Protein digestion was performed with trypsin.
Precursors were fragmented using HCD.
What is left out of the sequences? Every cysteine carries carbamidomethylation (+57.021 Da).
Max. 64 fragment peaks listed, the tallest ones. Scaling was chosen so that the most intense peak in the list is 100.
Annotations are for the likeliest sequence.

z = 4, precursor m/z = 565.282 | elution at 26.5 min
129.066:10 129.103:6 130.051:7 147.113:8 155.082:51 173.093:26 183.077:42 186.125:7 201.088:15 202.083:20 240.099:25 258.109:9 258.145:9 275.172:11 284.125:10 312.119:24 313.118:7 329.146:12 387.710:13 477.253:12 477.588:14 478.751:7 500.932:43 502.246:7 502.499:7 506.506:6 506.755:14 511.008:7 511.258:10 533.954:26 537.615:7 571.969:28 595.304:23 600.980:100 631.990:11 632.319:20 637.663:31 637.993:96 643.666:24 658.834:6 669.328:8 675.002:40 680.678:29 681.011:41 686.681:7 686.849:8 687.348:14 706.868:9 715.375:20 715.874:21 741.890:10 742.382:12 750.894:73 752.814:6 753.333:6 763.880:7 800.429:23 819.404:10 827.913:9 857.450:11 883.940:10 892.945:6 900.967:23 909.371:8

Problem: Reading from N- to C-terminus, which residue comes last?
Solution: The residue is lysine (K).

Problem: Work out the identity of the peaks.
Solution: 147.11 = y1 +K | 275.17 = y2 +Q | 387.71 = y6++ | 658.83 = y10++ | 715.38 = y11++ +L | 477.25 = y11+++ | 750.89 = y12++ +A | 500.93 = y12+++ | 800.43 = y13++ +V | 533.95 = y13+++ | 857.45 = y14++ +N | 571.97 = y14+++ | 900.97 = y15++ +S | 600.98 = y15+++ | 643.67 = y16+++ +Q | 686.68 = y17+++ +E | 201.09 = b2 +EA | 129.10 = y1-H2O | 258.15 = y2-NH3 | 706.87 = y11-NH3++ | 741.89 = y12-H2O++ | 742.38 = y12-NH3++ | 183.08 = b2-H2O | 312.12 = b3-H2O | 669.33 = b12-H2O++ | 173.09 = a2 | 202.08 = int. SN | 240.10 = int. EQ-H2O | 258.11 = int. EQ | 329.15 = int. AEQ | 477.59 = y11+++ isotope | 715.87 = y11++ isotope

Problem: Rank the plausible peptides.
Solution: EAEQSNVALQREEDRVEQK
Confidence: near certain